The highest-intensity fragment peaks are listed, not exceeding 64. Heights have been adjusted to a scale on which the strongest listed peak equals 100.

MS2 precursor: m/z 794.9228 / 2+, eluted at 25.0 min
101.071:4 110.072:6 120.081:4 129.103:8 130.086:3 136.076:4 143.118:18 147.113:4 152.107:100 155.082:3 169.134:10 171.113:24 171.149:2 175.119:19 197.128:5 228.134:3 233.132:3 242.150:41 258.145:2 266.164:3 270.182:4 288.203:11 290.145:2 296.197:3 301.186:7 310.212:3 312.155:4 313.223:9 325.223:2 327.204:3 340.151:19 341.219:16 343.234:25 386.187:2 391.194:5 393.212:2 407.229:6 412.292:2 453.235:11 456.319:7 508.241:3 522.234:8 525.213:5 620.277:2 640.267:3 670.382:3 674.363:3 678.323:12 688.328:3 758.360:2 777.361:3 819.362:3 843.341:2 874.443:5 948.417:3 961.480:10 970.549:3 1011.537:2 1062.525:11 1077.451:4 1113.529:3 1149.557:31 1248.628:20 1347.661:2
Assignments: 175.119: y1 | 290.145: y2 | 391.194: y3 | 522.234: y4 | 678.323: y6 | 874.443: y7 | 961.480: y8 | 1062.525: y9 | 1149.557: y10 | 1248.628: y11 | 171.113: b2 | 242.150: b3 | 341.219: b4 | 143.118: a2 | 313.223: a4 | 270.182: internal-AVV
ID: GIAVVSTSK(+68.03)GVMTDR
Certainty: 0.90
Close rivals: none close
PTMs: crotonylation on K9; Chemical formula: C67H117N19O23S; Cleavages seen: 12 of 14; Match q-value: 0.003; Protein's organism: Escherichia coli; Residues the ladder does not order: G1-I2, G10-V11

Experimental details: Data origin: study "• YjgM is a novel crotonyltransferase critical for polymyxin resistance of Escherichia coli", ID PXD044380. The sample was obtained from Escherichia coli. The study asks whether lysine crotonylation occurs in Escherichia coli and how the crotonyltransferase YjgM affects polymyxin resistance through crotonylation of PmrA. Crotonylated peptides were enriched from whole-cell protein digests and analysed by LC-MS/MS. Only one wild-type run is deposited here. Experimental condition: material: whole-cell protein; genotype: wild type; extract: crotonyl-lysine peptide enrichment. The enzyme used for digestion was trypsin. Instrument used: Q Exactive. Fragmentation used: HCD.